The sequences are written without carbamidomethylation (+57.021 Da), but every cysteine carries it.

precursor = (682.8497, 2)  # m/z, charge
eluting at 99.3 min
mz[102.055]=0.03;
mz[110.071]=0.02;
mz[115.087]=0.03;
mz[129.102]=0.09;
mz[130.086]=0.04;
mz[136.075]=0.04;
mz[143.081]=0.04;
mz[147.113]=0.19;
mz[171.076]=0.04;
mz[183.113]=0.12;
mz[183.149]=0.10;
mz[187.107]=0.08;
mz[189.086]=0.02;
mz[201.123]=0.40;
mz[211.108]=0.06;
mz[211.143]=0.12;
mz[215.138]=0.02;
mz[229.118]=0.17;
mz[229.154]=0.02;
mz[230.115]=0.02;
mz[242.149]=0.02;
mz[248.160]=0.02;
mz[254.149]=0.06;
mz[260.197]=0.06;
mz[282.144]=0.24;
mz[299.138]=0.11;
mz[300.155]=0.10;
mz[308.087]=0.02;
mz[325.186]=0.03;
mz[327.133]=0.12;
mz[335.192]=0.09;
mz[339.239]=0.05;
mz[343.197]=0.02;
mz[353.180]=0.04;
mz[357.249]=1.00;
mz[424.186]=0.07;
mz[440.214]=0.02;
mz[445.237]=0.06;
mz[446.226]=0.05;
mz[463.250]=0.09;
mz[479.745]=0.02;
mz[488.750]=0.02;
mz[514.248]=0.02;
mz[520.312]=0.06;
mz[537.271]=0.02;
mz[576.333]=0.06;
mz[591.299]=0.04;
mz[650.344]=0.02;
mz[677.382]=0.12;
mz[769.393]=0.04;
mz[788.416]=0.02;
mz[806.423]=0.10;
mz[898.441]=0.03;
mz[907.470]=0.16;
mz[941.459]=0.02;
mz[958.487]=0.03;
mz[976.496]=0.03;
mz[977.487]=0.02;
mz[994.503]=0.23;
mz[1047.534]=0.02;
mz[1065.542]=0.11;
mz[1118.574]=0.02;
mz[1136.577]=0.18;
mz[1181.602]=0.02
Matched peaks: [(147.113, "y1 +K"), (248.160, "y2 +T"), (335.192, "y3 +S"), (463.250, "y4 +Q"), (576.333, "y5 +L"), (677.382, "y6 +T"), (806.423, "y7 +E"), (907.470, "y8 +T"), (994.503, "y9 +S"), (1065.542, "y10 +A"), (1136.577, "y11 +A"), (229.118, "b2 +EV"), (300.155, "b3 +A"), (129.102, "y1-H2O"), (130.086, "y1-NH3"), (445.237, "y4-H2O"), (446.226, "y4-NH3"), (788.416, "y7-H2O"), (976.496, "y9-H2O"), (488.750, "y9-H2O 2+"), (1047.534, "y10-H2O"), (1118.574, "y11-H2O"), (211.108, "b2-H2O"), (282.144, "b3-H2O"), (353.180, "b4-H2O"), (440.214, "b5-H2O"), (102.055, "a1"), (201.123, "a2"), (115.087, "internal AA-CO"), (143.081, "internal AA"), (171.076, "internal ST-H2O"), (189.086, "internal ST"), (215.138, "internal TL"), (230.115, "internal AAS"), (242.149, "internal LQ"), (325.186, "internal TLQ-H2O"), (343.197, "internal TLQ")]
Best hit: EVAASTETLQSTK
Reliability: 99%
Lower-ranked matches: nothing close
Mods: none
Formula: C56H97N15O24
Theoretical neutral mass: 1363.6831 Da
Intensity explained: 56%
Bonds covered: 11 of 12
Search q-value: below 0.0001
From protein: Keratin 91 (krt91, Q6DHB6)
Precursor neutral mass: 1363.685 Da
Residues whose order the peaks leave open: E1-V2

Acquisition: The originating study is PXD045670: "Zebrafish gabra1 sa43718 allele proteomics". Taxonomy: Danio rerio. Enzyme: trypsin. Instrument used: Q Exactive.